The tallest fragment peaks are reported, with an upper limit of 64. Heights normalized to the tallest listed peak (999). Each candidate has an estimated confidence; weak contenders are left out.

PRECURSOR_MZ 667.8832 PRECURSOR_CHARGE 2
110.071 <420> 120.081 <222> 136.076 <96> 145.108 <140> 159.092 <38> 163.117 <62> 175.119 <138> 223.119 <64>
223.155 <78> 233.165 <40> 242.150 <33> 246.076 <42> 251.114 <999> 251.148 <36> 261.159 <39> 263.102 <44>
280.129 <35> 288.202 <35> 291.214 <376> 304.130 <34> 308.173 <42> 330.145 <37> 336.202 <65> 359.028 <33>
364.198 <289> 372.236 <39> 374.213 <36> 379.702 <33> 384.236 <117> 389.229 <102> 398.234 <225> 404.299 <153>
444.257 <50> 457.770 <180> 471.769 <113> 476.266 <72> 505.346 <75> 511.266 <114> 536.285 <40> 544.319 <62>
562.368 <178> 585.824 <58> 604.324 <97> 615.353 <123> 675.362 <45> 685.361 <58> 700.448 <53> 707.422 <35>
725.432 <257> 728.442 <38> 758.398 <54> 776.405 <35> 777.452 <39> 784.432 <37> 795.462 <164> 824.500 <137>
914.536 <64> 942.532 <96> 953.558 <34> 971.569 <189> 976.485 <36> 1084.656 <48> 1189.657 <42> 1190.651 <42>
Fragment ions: 291.214 -> y1; 404.299 -> y2; 505.346 -> y3; 562.368 -> y4; 725.432 -> y5; 824.500 -> y6; 971.569 -> y7; 1084.656 -> y8; 251.114 -> b2; 364.198 -> b3; 511.266 -> b4; 707.422 -> y5-18; 953.558 -> y7-18; 223.119 -> a2; 336.202 -> a3; 223.155 -> HI-28 internal; 233.165 -> IF-28 internal; 251.148 -> HI internal; 261.159 -> IF internal; 110.071 -> immonium H; 120.081 -> immonium F; 136.076 -> immonium Y; 145.108 -> whole tag
Candidate peptides: {"(ac)-AHIFVYGTLK(itraq4)": "99%"}
Modifications: acetylation on the N-terminus and an iTRAQ 4-plex tag on K10 | Molecular formula: C62[13C]3H99N14[15N]O15 | Monoisotopic mass: 1333.7516 Da | Precursor error: +0.2 ppm | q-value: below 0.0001 | Organism: Mus musculus

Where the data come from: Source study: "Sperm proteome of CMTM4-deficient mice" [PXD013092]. Sample: Mus musculus. Sample details: material: sperm; itraq mix: Cmtm4 knockout and wild type. Protein cleavage by trypsin. The instrument was Q Exactive.